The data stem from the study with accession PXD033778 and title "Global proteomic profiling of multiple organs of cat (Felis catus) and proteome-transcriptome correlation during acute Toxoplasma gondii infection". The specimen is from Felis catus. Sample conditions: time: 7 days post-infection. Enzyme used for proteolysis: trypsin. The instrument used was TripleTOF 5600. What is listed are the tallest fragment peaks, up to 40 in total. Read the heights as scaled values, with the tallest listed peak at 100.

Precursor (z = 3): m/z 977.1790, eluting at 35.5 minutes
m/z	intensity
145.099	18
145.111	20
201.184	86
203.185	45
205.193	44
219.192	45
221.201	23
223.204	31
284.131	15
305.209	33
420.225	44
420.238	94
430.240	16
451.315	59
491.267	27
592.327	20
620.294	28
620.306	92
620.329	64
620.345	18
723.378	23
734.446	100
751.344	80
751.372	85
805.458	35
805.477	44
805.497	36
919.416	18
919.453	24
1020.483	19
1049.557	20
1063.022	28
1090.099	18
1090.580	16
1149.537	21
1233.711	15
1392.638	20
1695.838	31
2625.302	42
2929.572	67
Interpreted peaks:
420.238 b1
451.315 y1
592.327 a3
620.329 b3
734.446 y3
751.372 b4
805.497 y4
919.453 b6
1020.483 b7
1049.557 y6
1063.022 b14(2+)
1090.099 y14(2+)
1149.537 b8
Ranking:
1. [iTRAQ8plex]-DAEMPATEK[iTRAQ8plex]DLAEDAPWK[iTRAQ8plex], almost certain, 99%
Precursor error: -5.3 ppm; Share of listed intensity explained: 38%; Bonds covered: 10 of 17; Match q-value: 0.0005; Organism: Felis catus; Measured neutral mass: 2928.515 Da